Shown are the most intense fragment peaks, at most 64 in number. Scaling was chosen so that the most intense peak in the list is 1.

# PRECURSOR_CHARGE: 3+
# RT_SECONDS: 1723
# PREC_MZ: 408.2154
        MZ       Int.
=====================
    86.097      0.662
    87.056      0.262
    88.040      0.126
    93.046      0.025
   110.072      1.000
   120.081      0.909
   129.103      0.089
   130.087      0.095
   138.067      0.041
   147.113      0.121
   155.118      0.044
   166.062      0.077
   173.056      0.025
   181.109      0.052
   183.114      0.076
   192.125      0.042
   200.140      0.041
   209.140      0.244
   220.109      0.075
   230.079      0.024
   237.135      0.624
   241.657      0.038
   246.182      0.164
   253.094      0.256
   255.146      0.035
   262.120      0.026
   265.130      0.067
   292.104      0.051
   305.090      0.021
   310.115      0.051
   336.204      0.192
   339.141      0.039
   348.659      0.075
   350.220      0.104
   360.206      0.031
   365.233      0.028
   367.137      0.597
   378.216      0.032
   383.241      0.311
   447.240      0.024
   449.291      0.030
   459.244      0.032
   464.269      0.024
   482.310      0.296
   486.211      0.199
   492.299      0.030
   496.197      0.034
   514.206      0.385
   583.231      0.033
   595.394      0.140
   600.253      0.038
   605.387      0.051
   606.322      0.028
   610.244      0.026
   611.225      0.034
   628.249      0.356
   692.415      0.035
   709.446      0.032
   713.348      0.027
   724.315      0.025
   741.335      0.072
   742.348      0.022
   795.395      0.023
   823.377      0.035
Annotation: 147.113 y1 +K, 246.182 y2 +V, 383.241 y3 +H, 192.125 y3++, 482.310 y4 +V, 241.657 y4++, 595.394 y5 +I, 253.094 b2 +HD, 310.115 b3 +G, 367.137 b4 +G, 514.206 b5 +F, 628.249 b6 +N, 741.335 b7 +I, 129.103 y1-H2O, 130.087 y1-NH3, 365.233 y3-H2O, 692.415 y6-NH3, 292.104 b3-H2O, 496.197 b5-H2O, 610.244 b6-H2O, 611.225 b6-NH3, 823.377 b8-NH3, 339.141 a4, 486.211 a5, 600.253 a6, 173.056 DG internal, 209.140 VH-CO internal, 230.079 DGG internal, 237.135 VH internal, 262.120 FN internal, 336.204 VHV internal, 350.220 IVH internal, 449.291 IVHV internal, 86.097 imm. L/I, 87.056 imm. N, 88.040 imm. D, 110.072 imm. H, 120.081 imm. F
Top hit: HDGGFNIVHVK 0.99
Calculated mass: 1221.6255 Da | Precursor error: -0.9 ppm | Bonds covered: 9 of 10 | Taxon: Gibberella zeae | Neutral mass: 1221.624 Da | Order not fixed by the main ion series: H1-D2

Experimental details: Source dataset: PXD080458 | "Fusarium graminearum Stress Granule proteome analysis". Species: Fusarium graminearum. Proteolytic enzyme: trypsin. The experiment used Q Exactive as its mass spectrometer.